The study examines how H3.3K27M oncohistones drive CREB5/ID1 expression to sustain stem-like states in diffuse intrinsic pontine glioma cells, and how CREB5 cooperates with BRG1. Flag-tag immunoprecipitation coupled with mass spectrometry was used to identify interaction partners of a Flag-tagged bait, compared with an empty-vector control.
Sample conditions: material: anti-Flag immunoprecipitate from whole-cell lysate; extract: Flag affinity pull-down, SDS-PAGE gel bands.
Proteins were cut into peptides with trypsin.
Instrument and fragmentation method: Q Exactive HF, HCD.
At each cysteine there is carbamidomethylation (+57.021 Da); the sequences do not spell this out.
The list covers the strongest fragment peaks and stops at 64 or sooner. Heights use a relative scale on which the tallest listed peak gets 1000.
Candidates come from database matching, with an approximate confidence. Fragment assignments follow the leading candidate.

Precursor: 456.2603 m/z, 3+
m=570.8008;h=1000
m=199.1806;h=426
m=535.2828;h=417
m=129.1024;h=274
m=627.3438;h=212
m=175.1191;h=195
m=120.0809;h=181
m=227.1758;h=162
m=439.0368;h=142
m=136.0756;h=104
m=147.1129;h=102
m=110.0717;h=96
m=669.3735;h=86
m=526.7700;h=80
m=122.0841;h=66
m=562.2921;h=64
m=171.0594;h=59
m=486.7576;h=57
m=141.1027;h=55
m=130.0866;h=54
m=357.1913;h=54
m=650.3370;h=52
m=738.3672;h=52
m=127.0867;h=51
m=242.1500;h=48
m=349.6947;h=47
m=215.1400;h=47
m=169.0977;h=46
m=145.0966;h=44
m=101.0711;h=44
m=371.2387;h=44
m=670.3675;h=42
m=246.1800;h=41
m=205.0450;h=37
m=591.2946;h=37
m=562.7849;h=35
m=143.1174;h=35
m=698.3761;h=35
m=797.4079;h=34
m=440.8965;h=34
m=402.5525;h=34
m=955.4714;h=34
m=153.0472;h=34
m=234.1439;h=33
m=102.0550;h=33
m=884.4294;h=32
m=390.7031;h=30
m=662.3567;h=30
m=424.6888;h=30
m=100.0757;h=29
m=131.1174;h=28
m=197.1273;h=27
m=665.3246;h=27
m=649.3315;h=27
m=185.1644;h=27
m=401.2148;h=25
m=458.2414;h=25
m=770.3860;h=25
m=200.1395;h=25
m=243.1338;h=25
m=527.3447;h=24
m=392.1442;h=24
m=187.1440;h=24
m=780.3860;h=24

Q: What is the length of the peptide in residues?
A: Peptide length = 12 residues.

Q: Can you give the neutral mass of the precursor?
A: Mass (neutral) 1365.759 Da, computed as (m/z − 1.00728) × 3.

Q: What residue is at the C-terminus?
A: Arginine, symbol R.

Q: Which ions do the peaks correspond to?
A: y(1) +R (175.1191); y(3) +PV (371.2387); y(4) +R (527.3447); y(8)++ (486.7576); y(9)++ +P (535.2828); y(9)+++ (357.1913); y(10)++ +A (570.8008); y(11)++ +I (627.3438); b(2) +II (227.1758); y(8)-NH3 (955.4714); y(9)-NH3++ (526.7700); y(10)-NH3++ (562.2921); a(2) (199.1806); int(AP-CO) (141.1027); int(AP) (169.0977); int(PV) (197.1273); E immonium (102.0550)

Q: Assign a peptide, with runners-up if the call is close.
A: IIAPANMERPVR
How sure: 99%